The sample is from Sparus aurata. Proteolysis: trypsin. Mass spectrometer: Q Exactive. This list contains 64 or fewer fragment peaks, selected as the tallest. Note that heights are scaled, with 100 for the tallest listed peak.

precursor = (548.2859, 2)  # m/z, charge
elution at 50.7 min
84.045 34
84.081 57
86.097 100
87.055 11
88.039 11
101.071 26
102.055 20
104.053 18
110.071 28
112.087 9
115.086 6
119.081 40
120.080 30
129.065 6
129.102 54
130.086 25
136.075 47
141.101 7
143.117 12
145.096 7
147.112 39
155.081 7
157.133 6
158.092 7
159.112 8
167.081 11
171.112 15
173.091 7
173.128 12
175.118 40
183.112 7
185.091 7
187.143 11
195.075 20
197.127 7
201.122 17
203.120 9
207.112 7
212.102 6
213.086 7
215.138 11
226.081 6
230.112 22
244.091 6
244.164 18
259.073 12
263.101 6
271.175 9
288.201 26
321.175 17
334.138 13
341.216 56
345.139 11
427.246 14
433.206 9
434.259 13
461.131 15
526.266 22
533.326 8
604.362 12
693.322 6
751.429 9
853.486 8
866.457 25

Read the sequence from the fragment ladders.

The precursor appears at m/z 548.2859 with charge 2+; its neutral mass is 1094.557 Da.

y series, read from the C-terminus, starting from water plus a proton (19.018):
y1 147.112: +128.094 = K
y3 321.175: +174.063 = possibly S + S
y4 434.259: +113.084 = L/I
y5 533.326: +99.067 = V
y6 604.362: +71.036 = A
y7 751.429: +147.067 = F
y8 866.457: +115.028 = D
MH+ - last y ion: 229.11 = possibly Q + T (order not shown)

Reading from the N-terminal end, the b series starts at a proton (1.007):
b2 230.112: +229.105 = possibly Q + T (order not shown)
b3 345.139: +115.027 = D

Partial sequence: [229.105 Da]DFAVL[174.063 Da]K. L is written for L/I.

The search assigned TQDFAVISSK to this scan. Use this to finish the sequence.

229.105: TQ, 229.106 by calculation
174.063: SS, 174.064 by calculation
The peptide's calculated mass is 1094.561 Da.

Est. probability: 99%
Annotation: 84.045 = imm. Q-NH3, 84.081 = imm. K-NH3, 86.097 = imm. L/I, 88.039 = imm. D, 101.071 = imm. Q, 120.080 = imm. F, 129.102 = y_1-H2O, 130.086 = y_1-NH3, 147.112 = y_1, 212.102 = b_2-H2O, 213.086 = b_2-NH3, 230.112 = b_2, 321.175 = y_3, 334.138 = internal DFA, 345.139 = b_3, 433.206 = internal DFAV, 434.259 = y_4, 533.326 = y_5, 604.362 = y_6, 751.429 = y_7, 866.457 = y_8